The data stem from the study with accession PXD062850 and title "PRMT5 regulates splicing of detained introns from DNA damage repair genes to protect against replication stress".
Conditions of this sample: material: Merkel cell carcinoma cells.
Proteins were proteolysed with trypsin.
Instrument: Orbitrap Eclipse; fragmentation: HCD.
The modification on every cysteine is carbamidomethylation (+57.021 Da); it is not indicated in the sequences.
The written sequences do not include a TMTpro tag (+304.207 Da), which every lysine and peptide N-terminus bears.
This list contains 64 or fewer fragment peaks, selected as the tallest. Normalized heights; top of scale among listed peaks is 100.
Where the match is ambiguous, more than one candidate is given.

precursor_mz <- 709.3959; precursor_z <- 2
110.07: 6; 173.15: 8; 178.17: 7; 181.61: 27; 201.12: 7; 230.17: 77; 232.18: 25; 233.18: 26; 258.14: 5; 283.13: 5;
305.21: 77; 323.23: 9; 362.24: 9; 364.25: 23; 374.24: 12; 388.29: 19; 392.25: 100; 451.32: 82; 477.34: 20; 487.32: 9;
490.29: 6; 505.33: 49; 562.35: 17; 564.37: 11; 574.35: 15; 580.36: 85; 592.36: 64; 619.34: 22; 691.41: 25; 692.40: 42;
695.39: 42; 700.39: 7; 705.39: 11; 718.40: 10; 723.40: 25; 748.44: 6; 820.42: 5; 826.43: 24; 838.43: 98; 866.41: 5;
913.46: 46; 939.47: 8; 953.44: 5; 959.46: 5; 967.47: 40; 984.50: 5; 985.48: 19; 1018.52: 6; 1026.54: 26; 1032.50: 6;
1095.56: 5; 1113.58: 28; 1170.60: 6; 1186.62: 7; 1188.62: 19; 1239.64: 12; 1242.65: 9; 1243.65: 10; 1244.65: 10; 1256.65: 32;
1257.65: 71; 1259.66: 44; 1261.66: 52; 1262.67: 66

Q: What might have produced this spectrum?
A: SLSMDEK
Confidence: firm, 99%
Could also be: none in contention

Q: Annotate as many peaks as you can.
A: 201.12 -> internal-LS, 305.21 -> cleaved tag, 364.25 -> a1, 392.25 -> b1, 451.32 -> y1, 477.34 -> a2, 487.32 -> b2-H2O, 505.33 -> b2, 562.35 -> y2-H2O, 564.37 -> a3, 574.35 -> b3-H2O, 580.36 -> y2, 592.36 -> b3, 695.39 -> y3, 700.39 -> parent-H2O 2+, 705.39 -> b4-H2O, 723.40 -> b4, 820.42 -> b5-H2O, 826.43 -> y4, 838.43 -> b5, 913.46 -> y5, 939.47 -> a6, 967.47 -> b6, 1026.54 -> y6

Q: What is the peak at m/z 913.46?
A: The identity of the m/z 913.46 peak is y5: the last 5 residues (SMDEK), charge 1+.